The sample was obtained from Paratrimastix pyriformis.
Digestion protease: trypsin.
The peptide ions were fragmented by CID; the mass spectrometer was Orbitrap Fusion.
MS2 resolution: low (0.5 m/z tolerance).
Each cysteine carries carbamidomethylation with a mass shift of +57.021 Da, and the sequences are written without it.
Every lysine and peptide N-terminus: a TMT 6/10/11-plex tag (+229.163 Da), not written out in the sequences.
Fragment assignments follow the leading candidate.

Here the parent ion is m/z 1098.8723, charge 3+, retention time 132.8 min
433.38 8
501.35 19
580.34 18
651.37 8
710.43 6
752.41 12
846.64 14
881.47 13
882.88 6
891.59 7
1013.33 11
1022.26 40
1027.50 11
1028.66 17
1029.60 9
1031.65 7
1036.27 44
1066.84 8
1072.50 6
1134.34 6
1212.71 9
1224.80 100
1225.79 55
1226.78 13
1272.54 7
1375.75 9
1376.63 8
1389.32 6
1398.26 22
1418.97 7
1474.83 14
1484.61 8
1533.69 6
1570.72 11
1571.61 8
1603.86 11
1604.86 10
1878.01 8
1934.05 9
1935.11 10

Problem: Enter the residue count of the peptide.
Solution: Residue count: 26.

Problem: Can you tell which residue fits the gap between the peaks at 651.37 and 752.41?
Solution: Gap: 101.04 | Match: threonine (T) | Residue mass: 101.05

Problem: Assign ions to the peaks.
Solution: 433.38 (y2), 501.35 (b3), 580.34 (y3), 651.37 (y4), 752.41 (y5), 846.64 (y14^2), 881.47 (b14^2 or y6), 891.59 (b6), 1028.66 (y7), 1029.60 (y7+i), 1031.65 (b8-H2O), 1036.27 (b17^2), 1134.34 (b19^2), 1212.71 (b9), 1224.80 (y9), 1225.79 (y9+i), 1272.54 (b21^2), 1375.75 (b10), 1376.63 (b10+i), 1418.97 (y11), 1474.83 (b11), 1603.86 (b12), 1604.86 (b12+i), 1934.05 (b16), 1935.11 (b16+i)

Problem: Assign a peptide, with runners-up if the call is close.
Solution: VGDFNEASYYVEGTDGHPVFETAFGK
P(correct): 0.99
Next best: n/a

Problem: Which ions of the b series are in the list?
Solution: b3, b6, b9, b10, b11, b12, b16, b17, b19 and b21.

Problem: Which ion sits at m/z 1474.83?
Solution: m/z 1474.83 represents b11, namely the first 11 residues (VGDFNEASYYV), charge 1+.

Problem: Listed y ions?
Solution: y2, y3, y4, y5, y7, y9, y11 and y14.

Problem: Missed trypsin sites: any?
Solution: None.